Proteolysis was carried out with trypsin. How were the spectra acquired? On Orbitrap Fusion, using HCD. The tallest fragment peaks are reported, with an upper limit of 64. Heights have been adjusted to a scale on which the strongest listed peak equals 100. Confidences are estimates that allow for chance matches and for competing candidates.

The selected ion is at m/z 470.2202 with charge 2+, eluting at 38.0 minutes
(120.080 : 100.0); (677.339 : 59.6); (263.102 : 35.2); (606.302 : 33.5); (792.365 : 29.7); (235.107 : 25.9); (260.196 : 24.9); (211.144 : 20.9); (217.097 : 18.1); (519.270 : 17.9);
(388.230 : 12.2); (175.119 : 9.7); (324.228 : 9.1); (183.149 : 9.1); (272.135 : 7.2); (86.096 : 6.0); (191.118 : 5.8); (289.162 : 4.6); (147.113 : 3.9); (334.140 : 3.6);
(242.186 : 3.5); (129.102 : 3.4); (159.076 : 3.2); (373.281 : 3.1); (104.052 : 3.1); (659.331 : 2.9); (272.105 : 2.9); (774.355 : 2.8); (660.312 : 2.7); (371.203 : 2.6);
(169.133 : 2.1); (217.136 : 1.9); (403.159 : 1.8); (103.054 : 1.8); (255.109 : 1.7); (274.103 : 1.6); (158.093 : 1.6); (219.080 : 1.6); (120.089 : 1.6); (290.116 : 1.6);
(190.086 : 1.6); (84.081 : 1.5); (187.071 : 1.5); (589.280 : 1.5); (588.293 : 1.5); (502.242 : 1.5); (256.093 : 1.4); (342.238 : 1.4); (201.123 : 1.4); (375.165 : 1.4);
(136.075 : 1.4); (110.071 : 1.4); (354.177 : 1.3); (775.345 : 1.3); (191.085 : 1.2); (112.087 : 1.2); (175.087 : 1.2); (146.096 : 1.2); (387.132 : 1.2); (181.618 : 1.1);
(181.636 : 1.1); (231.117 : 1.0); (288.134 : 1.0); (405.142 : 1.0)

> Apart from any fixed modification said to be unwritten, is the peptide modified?
No.

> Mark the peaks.
175.119: y_1
289.162: y_2
388.230: y_3
519.270: y_4
606.302: y_5
677.339: y_6
792.365: y_7
263.102: b_2
334.140: b_3
158.093: y_1-NH3
272.135: y_2-NH3
371.203: y_3-NH3
502.242: y_4-NH3
588.293: y_5-H2O
589.280: y_5-NH3
659.331: y_6-H2O
660.312: y_6-NH3
774.355: y_7-H2O
775.345: y_7-NH3
403.159: b_4-H2O
235.107: a_2
159.076: int. AS
187.071: int. DA
191.085: int. SM-CO
219.080: int. SM
231.117: int. MV
256.093: int. DAS-H2O
272.105: int. ASM-H2O
274.103: int. DAS
290.116: int. ASM
405.142: int. DASM
104.052: immonium M
112.087: immonium R-NH3
120.080: immonium F

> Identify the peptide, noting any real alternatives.
FDASMVNR
ID confidence: secure, 99%

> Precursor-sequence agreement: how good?
Taking 470.2213 as the calculated m/z, the error equals -2.3 ppm.

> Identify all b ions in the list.
b2 and b3.